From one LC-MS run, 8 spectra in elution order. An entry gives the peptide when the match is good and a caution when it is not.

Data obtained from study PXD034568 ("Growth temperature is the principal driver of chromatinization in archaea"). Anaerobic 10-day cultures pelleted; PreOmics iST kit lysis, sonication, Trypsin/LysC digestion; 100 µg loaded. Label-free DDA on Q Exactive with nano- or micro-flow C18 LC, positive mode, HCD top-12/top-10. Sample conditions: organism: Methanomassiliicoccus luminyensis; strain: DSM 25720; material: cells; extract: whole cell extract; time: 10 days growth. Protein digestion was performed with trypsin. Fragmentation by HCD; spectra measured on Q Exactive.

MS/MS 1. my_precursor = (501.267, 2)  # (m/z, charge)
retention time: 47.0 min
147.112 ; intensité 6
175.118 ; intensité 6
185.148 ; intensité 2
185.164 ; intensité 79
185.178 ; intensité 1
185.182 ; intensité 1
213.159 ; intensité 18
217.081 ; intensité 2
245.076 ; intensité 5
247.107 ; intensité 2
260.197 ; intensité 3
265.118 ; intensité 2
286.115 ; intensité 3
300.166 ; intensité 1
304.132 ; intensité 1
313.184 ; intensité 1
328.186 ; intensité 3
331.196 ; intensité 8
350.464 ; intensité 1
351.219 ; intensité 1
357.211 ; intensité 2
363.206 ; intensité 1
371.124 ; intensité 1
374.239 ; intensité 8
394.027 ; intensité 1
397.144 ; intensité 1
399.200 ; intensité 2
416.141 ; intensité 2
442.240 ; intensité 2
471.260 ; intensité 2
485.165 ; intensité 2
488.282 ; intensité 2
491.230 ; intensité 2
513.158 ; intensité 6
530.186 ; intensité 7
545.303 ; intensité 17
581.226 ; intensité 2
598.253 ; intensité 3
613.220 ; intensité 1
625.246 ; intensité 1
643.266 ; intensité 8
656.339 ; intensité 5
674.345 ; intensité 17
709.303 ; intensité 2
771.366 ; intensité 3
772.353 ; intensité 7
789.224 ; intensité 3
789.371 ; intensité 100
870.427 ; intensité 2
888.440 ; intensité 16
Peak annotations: nothing assigned
Best hit: unknown

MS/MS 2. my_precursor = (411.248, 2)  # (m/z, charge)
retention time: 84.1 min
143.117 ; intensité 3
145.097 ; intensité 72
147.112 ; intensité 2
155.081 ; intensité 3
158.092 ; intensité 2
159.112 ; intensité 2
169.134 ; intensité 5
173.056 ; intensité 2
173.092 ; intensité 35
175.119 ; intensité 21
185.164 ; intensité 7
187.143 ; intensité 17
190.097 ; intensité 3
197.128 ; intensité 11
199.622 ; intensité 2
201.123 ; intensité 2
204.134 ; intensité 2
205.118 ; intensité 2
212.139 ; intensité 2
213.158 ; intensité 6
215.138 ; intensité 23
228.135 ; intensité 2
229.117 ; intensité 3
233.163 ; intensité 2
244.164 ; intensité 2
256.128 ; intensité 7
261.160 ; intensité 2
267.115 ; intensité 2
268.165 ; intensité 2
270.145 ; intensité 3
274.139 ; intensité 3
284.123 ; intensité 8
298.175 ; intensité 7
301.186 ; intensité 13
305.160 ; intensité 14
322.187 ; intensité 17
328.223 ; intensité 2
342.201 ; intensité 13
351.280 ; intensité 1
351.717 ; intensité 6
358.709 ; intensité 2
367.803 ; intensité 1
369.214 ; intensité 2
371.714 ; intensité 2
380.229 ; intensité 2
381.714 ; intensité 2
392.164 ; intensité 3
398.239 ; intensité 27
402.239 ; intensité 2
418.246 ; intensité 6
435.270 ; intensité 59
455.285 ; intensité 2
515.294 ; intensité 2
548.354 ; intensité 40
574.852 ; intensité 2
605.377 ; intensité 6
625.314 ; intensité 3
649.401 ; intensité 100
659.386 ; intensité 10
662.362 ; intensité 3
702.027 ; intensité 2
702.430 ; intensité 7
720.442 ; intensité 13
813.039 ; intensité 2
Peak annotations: y(1) 175.119, y(2) 322.187, y(3) 435.270, y(4) 548.354, y(5) 649.401, y(6) 720.442, b(2) 173.092, b(3) 274.139, y(1)-NH3 158.092, y(2)-NH3 305.160, y(3)-NH3 418.246, y(6)-H2O 702.430, y(6)-H2O^2+ 351.717, b(2)-H2O 155.081, b(3)-H2O 256.128, b(4)-H2O 369.214, a(2) 145.097, precursor-H2O^2+ 402.239, int TL-CO 187.143, int TL-H2O 197.128, int TL 215.138, int LF-CO 233.163, int LF 261.160, int TLL 328.223
Best hit: TATLLFR
Match confidence: very high, 98%

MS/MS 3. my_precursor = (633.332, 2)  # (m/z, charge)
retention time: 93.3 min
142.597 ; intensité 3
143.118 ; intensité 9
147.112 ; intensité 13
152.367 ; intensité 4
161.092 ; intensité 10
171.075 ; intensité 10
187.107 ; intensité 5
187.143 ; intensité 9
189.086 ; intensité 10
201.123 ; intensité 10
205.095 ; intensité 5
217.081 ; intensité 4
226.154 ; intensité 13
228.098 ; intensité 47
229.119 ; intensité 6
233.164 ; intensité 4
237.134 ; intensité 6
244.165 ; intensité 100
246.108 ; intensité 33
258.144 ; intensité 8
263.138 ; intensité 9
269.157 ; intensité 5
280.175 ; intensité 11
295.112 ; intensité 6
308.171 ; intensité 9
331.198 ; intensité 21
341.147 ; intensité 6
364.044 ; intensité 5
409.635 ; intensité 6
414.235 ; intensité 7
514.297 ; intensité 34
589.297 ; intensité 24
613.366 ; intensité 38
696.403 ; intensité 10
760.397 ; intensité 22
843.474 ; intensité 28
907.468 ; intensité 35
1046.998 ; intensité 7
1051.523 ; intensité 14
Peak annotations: y(1) 147.112, y(2) 244.165, y(6) 514.297, y(7) 613.366, y(8) 760.397, y(9) 907.468, b(2) 189.086, b(3) 246.108, y(2)-H2O 226.154, y(8)-CH4SO 696.403, y(9)-CH4SO 843.474, b(2)-H2O 171.075, b(3)-H2O 228.098, b(6)-CH4SO 589.297, a(2) 161.092, int SGL 258.144, int FM(ox) 295.112
Best hit: TSGLFM(ox)VGGGVPK
Match confidence: very high, 99%

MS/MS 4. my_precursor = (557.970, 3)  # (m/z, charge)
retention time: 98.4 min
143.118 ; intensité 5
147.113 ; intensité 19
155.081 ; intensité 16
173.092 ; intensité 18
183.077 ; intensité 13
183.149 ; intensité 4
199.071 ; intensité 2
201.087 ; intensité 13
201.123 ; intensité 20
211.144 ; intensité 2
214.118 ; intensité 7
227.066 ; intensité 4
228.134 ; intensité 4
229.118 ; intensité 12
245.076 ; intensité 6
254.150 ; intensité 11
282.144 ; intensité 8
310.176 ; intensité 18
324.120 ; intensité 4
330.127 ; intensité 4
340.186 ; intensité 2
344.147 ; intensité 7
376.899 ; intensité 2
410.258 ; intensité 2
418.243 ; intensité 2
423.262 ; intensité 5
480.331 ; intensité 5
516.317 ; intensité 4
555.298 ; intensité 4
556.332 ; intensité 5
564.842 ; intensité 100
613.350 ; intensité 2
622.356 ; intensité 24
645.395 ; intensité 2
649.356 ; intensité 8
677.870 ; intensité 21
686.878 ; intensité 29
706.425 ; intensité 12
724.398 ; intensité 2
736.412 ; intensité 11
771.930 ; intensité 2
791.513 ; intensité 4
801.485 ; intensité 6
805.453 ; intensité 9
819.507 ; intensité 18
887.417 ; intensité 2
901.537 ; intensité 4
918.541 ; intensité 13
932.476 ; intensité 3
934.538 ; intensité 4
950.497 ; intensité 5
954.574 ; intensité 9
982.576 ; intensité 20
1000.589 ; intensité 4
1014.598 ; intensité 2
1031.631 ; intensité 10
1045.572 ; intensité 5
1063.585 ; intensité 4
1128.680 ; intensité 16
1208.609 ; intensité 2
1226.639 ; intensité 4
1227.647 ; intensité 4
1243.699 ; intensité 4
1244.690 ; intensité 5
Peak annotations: y(1) 147.113, y(2) 310.176, y(3) 423.262, y(5) 649.356, y(6) 805.453, y(7) 918.541, y(8) 1031.631, y(8)^2+ 516.317, y(9) 1128.680, y(9)^2+ 564.842, y(10) 1243.699, y(10)^2+ 622.356, y(11)^2+ 686.878, y(12)^2+ 736.412, y(13)^2+ 771.930, b(2) 201.087, y(8)-NH3 1014.598, y(9)-NH3^2+ 556.332, y(10)-H2O^2+ 613.350, y(11)-H2O^2+ 677.870, b(2)-H2O 183.077, b(3)-H2O 282.144, a(2) 173.092, int PL-CO 183.149, int VE-CO 201.123, int PL 211.144, int ED-H2O 227.066, int VE 229.118, int ED 245.076, int PEL 340.186, int VED 344.147, int PLLR 480.331, int PLLRPE 706.425
Best hit: EAVEDPLLRPELYK
Match confidence: very high, 99%

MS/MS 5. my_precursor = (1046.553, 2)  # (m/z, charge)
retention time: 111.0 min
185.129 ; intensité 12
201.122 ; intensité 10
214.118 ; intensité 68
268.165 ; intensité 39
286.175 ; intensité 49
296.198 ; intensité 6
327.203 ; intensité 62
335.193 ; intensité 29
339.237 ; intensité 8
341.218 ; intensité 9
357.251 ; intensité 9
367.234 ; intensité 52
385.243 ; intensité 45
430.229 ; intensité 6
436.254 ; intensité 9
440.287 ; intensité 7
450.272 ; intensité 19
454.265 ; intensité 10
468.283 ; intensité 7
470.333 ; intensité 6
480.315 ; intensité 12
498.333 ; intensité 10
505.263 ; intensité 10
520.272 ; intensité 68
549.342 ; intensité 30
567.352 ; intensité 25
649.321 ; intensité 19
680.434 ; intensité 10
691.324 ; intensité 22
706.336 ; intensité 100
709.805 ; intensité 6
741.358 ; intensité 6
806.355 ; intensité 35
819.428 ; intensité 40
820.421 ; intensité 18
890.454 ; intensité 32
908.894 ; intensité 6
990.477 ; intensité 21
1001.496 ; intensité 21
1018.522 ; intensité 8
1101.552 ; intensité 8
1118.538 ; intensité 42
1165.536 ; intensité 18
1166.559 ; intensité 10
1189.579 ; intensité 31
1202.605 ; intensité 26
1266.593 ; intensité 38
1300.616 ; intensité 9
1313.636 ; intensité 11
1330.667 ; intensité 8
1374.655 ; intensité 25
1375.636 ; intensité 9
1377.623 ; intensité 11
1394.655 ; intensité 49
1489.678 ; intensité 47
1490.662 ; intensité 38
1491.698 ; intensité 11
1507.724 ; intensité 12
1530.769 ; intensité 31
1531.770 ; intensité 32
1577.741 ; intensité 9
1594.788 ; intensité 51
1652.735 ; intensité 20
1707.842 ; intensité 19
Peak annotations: y(3) 335.193, y(5) 520.272, y(13) 1394.655, y(14) 1507.724, y(15) 1594.788, y(16) 1707.842, b(2) 185.129, b(3) 286.175, b(4) 385.243, b(5) 498.333, y(13)-NH3 1377.623, y(15)-NH3 1577.741, b(3)-H2O 268.165, b(4)-H2O 367.234, b(5)-H2O 480.315, b(6)-H2O 567.352, b(7)-H2O 680.434, a(4) 357.251, a(5) 470.333
Best hit: ALTVLSLETMQSLGQGQSTK
Match confidence: high, 90%

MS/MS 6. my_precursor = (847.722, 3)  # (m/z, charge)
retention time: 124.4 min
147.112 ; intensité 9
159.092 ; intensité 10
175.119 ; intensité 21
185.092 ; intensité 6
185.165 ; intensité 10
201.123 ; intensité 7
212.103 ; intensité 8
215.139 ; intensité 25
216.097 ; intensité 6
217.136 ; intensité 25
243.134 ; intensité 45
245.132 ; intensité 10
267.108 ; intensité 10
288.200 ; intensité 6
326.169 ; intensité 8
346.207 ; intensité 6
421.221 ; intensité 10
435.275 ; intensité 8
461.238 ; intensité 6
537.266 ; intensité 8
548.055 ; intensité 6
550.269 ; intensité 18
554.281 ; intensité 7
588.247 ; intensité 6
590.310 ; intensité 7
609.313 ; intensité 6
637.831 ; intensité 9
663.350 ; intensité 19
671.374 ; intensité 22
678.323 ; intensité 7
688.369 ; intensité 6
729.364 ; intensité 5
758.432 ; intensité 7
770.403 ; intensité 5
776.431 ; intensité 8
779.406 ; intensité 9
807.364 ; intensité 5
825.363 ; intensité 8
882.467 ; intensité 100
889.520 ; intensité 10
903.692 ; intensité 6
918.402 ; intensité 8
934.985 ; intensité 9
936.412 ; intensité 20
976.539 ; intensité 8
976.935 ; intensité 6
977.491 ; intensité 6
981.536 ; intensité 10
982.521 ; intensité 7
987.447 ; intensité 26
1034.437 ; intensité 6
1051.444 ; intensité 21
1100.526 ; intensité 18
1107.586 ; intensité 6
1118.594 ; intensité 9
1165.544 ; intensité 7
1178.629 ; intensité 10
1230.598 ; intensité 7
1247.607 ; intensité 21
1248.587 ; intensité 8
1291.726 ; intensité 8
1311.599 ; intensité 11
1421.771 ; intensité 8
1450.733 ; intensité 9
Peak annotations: y(1) 175.119, y(2) 288.200, y(5) 678.323, y(6) 807.364, y(7) 936.412, y(8) 1051.444, y(10) 1311.599, b(2) 243.134, y(7)-H2O 918.402, y(9)-CH4SO 1100.526, y(16)-NH3^2+ 976.935, y(17)-NH3^2+ 1034.437, b(5)-H2O 554.281, a(2) 215.139, int PSQM(ox)Q 588.247
Best hit: IEITDPSQM(ox)QAFLDEEENM(ox)LR
Match confidence: high, 90%

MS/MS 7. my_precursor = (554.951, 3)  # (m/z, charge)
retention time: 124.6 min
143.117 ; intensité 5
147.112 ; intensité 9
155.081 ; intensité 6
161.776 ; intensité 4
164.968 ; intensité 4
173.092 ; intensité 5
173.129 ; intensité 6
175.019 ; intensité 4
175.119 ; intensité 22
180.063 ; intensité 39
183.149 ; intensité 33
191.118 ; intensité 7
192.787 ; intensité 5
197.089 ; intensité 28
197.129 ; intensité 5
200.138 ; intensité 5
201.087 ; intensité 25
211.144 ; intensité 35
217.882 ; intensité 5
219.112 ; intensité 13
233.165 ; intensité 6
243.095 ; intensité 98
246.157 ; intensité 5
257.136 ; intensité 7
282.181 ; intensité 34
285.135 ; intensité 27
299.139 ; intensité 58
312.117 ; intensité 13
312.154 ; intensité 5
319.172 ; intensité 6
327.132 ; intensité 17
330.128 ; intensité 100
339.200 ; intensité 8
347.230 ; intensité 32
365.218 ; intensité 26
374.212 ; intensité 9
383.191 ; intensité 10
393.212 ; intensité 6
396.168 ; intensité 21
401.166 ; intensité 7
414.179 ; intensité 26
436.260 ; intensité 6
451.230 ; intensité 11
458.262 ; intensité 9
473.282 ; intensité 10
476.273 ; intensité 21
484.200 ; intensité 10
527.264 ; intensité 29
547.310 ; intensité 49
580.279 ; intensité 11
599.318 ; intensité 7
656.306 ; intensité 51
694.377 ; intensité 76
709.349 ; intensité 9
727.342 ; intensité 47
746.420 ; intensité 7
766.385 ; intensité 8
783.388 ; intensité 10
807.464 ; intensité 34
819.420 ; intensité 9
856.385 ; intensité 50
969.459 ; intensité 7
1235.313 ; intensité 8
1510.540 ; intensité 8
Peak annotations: y(1) 147.112, y(3) 347.230, y(4) 476.273, y(5) 547.310, y(6) 694.377, y(7) 807.464, b(2) 285.135, b(3) 414.179, b(4) 527.264, b(5) 656.306, b(6) 727.342, b(7) 856.385, y(4)-H2O 458.262, b(3)-H2O 396.168, int EAE-H2O 312.117, int EAE 330.128
Best hit: HFELEAELFAESIK
Match confidence: very high, 99%

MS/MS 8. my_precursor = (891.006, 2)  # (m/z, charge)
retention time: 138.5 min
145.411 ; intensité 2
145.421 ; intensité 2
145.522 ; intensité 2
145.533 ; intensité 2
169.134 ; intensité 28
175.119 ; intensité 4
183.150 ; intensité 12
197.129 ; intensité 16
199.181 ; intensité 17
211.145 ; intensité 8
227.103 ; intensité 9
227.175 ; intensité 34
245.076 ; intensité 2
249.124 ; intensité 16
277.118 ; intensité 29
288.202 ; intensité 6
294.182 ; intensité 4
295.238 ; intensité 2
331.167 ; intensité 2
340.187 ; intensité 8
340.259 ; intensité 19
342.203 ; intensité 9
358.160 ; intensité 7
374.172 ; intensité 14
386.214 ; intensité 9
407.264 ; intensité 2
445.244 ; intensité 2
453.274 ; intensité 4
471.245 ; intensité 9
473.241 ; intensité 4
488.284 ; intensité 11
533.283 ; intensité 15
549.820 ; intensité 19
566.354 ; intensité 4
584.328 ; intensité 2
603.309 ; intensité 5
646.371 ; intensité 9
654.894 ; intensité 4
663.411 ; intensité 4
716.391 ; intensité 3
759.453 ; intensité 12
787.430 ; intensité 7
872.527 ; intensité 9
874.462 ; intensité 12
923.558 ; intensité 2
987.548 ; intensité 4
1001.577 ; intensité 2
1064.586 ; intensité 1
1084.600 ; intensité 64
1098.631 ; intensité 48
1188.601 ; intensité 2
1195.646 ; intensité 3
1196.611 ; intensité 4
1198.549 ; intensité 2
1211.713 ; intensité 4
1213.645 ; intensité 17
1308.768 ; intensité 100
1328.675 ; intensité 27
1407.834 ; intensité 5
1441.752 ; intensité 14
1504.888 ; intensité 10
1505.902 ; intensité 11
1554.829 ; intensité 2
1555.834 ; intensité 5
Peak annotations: y(1) 175.119, y(3) 386.214, y(4) 533.283, y(5) 646.371, y(6) 759.453, y(7) 872.527, y(8) 1001.577, y(9) 1098.631, y(9)^2+ 549.820, y(10) 1211.713, y(11) 1308.768, y(11)^2+ 654.894, y(12) 1407.834, y(13) 1504.888, b(2) 277.118, b(3) 374.172, b(4) 473.241, a(2) 249.124, a(4) 445.244, int PV-CO 169.134, int PL-CO 183.150, int PV 197.129, int IL-CO 199.181, int PL 211.145, int EP 227.103, int IL 227.175, int PVP 294.182, int LPE 340.187, int ILI 340.259, int PVPL 407.264, int LPEI 453.274, int PEILI 566.354, int PLPEIL 663.411, y(13) M+1 1505.902
Best hit: FEPVPLPEILIFPNR
Match confidence: very high, 99%